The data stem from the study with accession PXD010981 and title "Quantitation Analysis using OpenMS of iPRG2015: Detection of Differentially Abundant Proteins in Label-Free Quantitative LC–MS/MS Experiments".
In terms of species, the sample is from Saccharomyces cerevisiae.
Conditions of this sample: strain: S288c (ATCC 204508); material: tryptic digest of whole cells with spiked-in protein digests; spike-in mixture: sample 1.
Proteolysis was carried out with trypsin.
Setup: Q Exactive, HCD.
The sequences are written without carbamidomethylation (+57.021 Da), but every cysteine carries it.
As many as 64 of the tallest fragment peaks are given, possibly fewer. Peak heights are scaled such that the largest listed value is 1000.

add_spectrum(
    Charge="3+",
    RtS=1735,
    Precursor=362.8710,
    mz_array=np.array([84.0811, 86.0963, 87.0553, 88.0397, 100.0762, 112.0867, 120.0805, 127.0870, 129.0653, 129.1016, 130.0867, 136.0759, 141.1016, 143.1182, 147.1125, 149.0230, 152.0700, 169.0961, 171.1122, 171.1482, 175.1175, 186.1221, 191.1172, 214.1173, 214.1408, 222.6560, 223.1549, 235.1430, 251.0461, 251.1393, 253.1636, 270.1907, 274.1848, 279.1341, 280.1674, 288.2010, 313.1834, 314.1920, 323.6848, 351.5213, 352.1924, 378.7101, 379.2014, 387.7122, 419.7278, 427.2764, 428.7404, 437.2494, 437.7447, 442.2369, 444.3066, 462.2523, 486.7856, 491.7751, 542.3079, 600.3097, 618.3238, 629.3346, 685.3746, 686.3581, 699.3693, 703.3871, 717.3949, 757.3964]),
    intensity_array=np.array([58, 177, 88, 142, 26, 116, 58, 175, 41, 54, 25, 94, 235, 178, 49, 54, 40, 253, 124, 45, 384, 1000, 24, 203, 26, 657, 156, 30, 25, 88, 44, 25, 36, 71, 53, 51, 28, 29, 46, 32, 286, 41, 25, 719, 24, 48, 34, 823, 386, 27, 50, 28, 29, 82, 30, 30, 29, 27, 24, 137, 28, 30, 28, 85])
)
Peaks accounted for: 86.0963 (immonium L/I); 87.0553 (a1); 88.0397 (immonium D); 112.0867 (immonium R-NH3); 129.0653 (internal-AG); 143.1182 (internal-VA-CO); 171.1122 (internal-VA); 175.1175 (y1); 186.1221 (a2); 214.1173 (b2); 214.1408 (y3-NH3 2+); 222.6560 (y3 2+); 223.1549 (y3 2+ M+1); 270.1907 (internal-LR); 280.1674 (y4 2+); 313.1834 (b3); 314.1920 (y2-NH3); 323.6848 (y5 2+); 352.1924 (y6 2+); 378.7101 (y7-H2O 2+); 379.2014 (y7-NH3 2+); 387.7122 (y7 2+); 427.2764 (y3-NH3); 428.7404 (y8-NH3 2+); 437.2494 (y8 2+); 444.3066 (y3); 486.7856 (y9 2+); 542.3079 (y4-NH3); 629.3346 (y5-NH3); 685.3746 (y6-H2O); 686.3581 (y6-NH3); 703.3871 (y6); 757.3964 (y7-NH3)
Call: NVVAGSDLRR (prob. 0.99)
Modifications: none
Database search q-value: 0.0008